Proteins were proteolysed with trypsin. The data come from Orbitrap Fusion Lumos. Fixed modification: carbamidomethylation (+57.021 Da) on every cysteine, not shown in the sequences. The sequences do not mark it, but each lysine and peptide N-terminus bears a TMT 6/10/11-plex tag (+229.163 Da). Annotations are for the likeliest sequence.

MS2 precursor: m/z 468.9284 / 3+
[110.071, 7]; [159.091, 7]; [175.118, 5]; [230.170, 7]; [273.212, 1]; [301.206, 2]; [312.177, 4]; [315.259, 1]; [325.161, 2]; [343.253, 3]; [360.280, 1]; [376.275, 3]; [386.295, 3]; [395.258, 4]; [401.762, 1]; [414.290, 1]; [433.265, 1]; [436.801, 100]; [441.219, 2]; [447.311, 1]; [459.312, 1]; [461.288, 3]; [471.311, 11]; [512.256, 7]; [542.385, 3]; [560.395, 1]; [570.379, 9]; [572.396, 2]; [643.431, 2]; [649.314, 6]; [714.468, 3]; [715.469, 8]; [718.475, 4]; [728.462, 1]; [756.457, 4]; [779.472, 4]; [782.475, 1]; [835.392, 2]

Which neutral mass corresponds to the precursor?
Mass (neutral) 1403.763 Da, computed as (m/z − 1.00728) × 3.

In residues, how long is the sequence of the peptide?
9 amino acid residues.

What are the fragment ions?
110.071: Imm-H, 159.091: Imm-W, 175.118: y1, 230.170: tag ion, 312.177: y2, 315.259: a1, 325.161: y5^2, 343.253: b1, 441.219: y3, 471.311: b2, 512.256: y4, 542.385: a3, 570.379: b3, 649.314: y5, 728.462: a4, 756.457: b4, 835.392: y6

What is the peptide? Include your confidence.
IQVWHAEHR 99%

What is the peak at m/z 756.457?
At m/z 756.457: b4, corresponding to the first 4 residues (IQVW), charge 1+.

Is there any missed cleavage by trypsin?
Zero.

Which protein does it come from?
FERM domain-containing protein (EZR, A0ABI7YAY9), residues 172 to 180.